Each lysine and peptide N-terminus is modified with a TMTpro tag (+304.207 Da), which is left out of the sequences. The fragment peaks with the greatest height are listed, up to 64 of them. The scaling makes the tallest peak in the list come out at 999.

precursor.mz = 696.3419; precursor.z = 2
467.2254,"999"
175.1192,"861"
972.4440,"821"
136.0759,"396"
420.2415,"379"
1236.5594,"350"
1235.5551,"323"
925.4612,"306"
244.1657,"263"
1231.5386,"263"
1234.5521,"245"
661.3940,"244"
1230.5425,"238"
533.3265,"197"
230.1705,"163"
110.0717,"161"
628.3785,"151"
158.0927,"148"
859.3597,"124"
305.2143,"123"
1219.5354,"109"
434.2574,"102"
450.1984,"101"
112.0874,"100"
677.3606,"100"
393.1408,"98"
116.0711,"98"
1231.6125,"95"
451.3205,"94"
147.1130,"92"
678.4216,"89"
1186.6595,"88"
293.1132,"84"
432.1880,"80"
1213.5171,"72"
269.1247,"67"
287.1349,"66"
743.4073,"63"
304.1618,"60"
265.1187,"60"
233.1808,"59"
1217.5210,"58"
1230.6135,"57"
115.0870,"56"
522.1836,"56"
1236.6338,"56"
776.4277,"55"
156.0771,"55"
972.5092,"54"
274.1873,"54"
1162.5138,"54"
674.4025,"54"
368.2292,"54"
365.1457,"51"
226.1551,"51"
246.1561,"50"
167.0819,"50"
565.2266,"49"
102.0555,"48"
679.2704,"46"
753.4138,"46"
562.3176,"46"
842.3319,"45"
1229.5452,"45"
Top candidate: DIYGGDYER (99%)
Mods: only the fixed ones; Monoisotopic mass: 1390.6689 Da; Matched intensity: 53%; Cleavages seen: 6 of 8; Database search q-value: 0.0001; Neutral mass: 1390.669 Da
Assignments: imm(E) (102.0555) | imm(R-NH3) (112.0874) | imm(Y) (136.0759) | y1-NH3 (158.0927) | y1 (175.1192) | internal-YE-CO (265.1187) | y2-NH3 (287.1349) | internal-YE (293.1132) | y2 (304.1618) | intact tag (305.2143) | internal-YGGD (393.1408) | b1 (420.2415) | y3-NH3 (450.1984) | y3 (467.2254) | b2 (533.3265) | y4-NH3 (565.2266) | y6-NH3 (679.2704) | b4 (753.4138) | y7-NH3 (842.3319) | y7 (859.3597) | b6 (925.4612) | y8 (972.4440)

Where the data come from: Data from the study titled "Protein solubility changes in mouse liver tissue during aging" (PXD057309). Taxonomy: Mus musculus. The protein sample was treated with trypsin for digestion. Spectra from Orbitrap Exploris 480, fragmentation method HCD.